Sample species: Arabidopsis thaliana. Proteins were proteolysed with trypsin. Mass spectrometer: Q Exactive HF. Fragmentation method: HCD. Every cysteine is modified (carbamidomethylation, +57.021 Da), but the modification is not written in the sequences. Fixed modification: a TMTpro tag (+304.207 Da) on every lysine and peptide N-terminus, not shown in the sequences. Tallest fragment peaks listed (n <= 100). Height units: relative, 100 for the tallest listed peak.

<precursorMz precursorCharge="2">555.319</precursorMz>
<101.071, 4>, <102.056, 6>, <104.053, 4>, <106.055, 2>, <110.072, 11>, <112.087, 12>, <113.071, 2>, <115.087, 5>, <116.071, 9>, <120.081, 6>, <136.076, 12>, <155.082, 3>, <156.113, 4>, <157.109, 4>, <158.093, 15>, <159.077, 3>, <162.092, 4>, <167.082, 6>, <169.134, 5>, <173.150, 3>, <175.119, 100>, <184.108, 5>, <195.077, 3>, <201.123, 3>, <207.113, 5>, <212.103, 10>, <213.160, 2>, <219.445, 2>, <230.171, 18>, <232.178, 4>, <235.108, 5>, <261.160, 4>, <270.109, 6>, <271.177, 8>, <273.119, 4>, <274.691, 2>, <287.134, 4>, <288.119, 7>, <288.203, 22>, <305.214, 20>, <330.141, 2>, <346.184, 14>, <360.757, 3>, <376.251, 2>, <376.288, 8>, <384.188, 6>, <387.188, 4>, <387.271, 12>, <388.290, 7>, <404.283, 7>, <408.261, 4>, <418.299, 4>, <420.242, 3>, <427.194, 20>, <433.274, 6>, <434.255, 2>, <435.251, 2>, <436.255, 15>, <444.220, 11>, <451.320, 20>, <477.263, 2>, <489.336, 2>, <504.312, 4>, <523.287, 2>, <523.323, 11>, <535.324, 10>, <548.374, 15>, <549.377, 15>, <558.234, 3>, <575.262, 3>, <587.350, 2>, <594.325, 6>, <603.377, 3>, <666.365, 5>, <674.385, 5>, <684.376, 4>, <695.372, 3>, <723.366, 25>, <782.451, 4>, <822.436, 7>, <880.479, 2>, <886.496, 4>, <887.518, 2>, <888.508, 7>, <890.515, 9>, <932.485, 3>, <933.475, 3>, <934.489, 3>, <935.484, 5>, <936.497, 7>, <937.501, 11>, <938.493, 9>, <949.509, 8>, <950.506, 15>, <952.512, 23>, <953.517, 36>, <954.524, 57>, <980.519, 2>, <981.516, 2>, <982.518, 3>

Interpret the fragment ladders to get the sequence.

The 2+ precursor ion, m/z 555.319, has neutral mass 1108.623 Da.

y ladder as read from the C-terminus, with water plus a proton (19.018) as the base:
y1 175.119: +156.101 = R
y2 288.203: +113.084 = L/I
y3 387.271: +99.068 = V
y5 587.350: +200.079 = a gap, perhaps A + E
y6 674.385: +87.035 = S
End of the y ladder to MH+: 435.25 = M with the terminal +304.21

From the N-terminus, the b series, with one proton (1.007) as its origin:
b1 436.255: +435.248 = M with the terminal +304.21
b2 523.287: +87.032 = S
b3 594.325: +71.038 = A
b4 723.366: +129.041 = E
b5 822.436: +99.070 = V
Between the last b ion and the whole peptide (MH+ - H2O): 269.18 = a gap, perhaps L/I + R

Spectrum assigned to MSAEVIR (calc. 1108.624 Da). Caveat: nothing in these steps tells L from I.

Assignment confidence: 99%
Marked peaks:
y1: 175.119
y2: 288.203
y3: 387.271
y5: 587.350
y6: 674.385
b1: 436.255
b2: 523.287
b3: 594.325
b4: 723.366
b5: 822.436
y1-18: 157.109
y1-17: 158.093
y2-17: 271.177
a1: 408.261
a4: 695.372
SAE-18 internal: 270.109
SAE internal: 288.119
SAEV internal: 387.188
Imm-E: 102.056
Imm-M: 104.053
Imm-R-17: 112.087
cleaved tag: 305.214